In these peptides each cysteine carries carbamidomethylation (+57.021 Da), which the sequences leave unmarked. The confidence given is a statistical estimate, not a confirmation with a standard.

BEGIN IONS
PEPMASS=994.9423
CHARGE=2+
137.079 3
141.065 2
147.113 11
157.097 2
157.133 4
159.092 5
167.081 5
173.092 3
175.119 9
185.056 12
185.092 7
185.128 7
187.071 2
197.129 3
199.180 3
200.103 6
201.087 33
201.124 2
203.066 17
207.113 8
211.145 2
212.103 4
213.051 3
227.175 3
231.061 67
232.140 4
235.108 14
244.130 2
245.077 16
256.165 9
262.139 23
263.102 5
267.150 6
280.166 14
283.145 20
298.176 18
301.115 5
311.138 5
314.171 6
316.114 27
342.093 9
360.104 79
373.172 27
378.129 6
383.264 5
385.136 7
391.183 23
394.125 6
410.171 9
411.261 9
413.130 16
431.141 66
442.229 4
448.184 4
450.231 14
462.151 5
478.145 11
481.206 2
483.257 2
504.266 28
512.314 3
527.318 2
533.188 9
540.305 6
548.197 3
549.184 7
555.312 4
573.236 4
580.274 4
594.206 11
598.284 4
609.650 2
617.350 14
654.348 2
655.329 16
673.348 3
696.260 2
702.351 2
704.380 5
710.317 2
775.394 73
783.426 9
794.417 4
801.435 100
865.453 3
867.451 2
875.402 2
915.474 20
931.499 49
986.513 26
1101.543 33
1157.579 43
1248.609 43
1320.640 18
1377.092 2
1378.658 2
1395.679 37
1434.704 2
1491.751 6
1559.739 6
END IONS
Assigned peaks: 801.435: y7, 360.104: b3, 231.061: b2, 431.141: b4, 1248.609: y11, 1395.679: y12, 201.087: internal-EA, 1101.543: y10, 504.266: y4, 316.114: internal-DEA, 373.172: y3-H2O, 986.513: y9, 262.139: y2, 391.183: y3, 283.145: internal-YF-CO, 915.474: y8, 298.176: internal-PSL, 203.066: a2, 655.329: internal-PSLIED, 245.077: internal-DE, 413.130: b4-H2O, 617.350: y5, 280.166: internal-PSL-H2O, 235.108: internal-AY, 594.206: b5, 147.113: y1, 783.426: y7-H2O, 342.093: b3-H2O, 411.261: internal-PSLI, 410.171: internal-FFD, 207.113: internal-AY-CO, 185.092: internal-PS, 540.305: internal-PSLIE, 704.380: y6, 263.102: internal-FD, 167.081: internal-PS-H2O, 311.138: internal-YF, 301.115: internal-DAN, 448.184: internal-FDAN, 573.236: internal-YFFD, 212.103: internal-NP, 199.180: internal-LI-CO, 213.051: b2-H2O, 173.092: internal-EA-CO, 227.175: internal-LI, 187.071: internal-DA, 201.124: internal-SL, 481.206: internal-FFDA, 1378.658: y12-NH3, 157.097: internal-PS-CO, 244.130: y2-H2O
Proposed sequence: DDEAYFFDANPSLIEDK (99%)
Chemical formula: C89H125N19O33
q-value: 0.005
Precursor neutral mass: 1987.870 Da
Residues whose order the peaks leave open: none

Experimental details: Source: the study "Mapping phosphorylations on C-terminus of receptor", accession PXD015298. The sample was taken from Spodoptera frugiperda. Conditions of this sample: extract: in-gel tryptic digest. The proteins underwent trypsin digestion. The instrument used was Q Exactive HF. The peak lists were processed by MaxQuant, which moves fragments of known charge to their 1+ m/z.